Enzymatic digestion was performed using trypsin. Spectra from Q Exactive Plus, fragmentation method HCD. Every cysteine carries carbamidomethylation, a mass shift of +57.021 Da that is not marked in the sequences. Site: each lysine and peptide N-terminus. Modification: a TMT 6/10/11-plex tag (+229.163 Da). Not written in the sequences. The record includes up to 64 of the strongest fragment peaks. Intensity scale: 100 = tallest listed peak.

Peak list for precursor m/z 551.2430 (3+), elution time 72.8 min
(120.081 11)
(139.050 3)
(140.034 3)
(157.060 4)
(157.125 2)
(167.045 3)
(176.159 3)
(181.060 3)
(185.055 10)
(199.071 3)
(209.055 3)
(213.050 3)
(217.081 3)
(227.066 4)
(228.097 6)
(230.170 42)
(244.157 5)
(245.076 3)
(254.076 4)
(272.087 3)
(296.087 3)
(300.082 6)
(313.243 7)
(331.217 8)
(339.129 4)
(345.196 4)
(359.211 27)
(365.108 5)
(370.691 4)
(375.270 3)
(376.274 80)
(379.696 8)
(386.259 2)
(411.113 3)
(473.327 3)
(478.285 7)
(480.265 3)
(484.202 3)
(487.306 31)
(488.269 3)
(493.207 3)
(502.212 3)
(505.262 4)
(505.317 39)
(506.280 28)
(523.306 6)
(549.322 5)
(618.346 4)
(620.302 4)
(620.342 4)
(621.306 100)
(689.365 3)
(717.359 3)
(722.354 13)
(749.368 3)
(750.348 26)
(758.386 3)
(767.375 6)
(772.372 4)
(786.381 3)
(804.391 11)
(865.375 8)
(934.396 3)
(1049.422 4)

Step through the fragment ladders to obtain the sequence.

Precursor m/z 551.2430 at 3+ works out to 1650.707 Da neutral mass.

y ladder (C-terminus first), start = water + proton (19.018):
y1 376.274: +357.256 = K(+229.16)
y2 505.317: +129.043 = E
y3 620.342: +115.025 = D
From the last y ion to the whole peptide (MH+): 1031.37 = a stretch that the mass alone does not identify

For the b series, read from the N-terminus and start from a proton (1.007):
b1 359.211: +358.204 = E with the terminal +229.16
b2 506.280: +147.069 = F
b3 621.306: +115.026 = D
b4 750.348: +129.042 = E
b5 865.375: +115.027 = D

Between the cleavages of b 865.375 and y 620.342, by the precursor mass: 167.00 = S(+79.97)

The match is EFDEDS(ph)DEK (calculated mass 1650.707 Da).

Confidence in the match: 99%
Fragment ions: 376.274 [y1+] | 505.317 [y2+] | 620.342 [y3+] | 359.211 [b1+] | 506.280 [b2+] | 621.306 [b3+] | 750.348 [b4+] | 865.375 [b5+] | 487.306 [y2-H2O+] | 244.157 [y2-H2O++] | 689.365 [y4-H3PO4+] | 804.391 [y5-H3PO4+] | 488.269 [b2-H2O+] | 934.396 [b6-H3PO4+] | 1049.422 [b7-H3PO4+] | 331.217 [a1+] | 478.285 [a2+] | 722.354 [a4+] | 217.081 [int DE-CO] | 227.066 [int DE-H2O] | 245.076 [int DE] | 120.081 [imm F] | 230.170 [intact tag]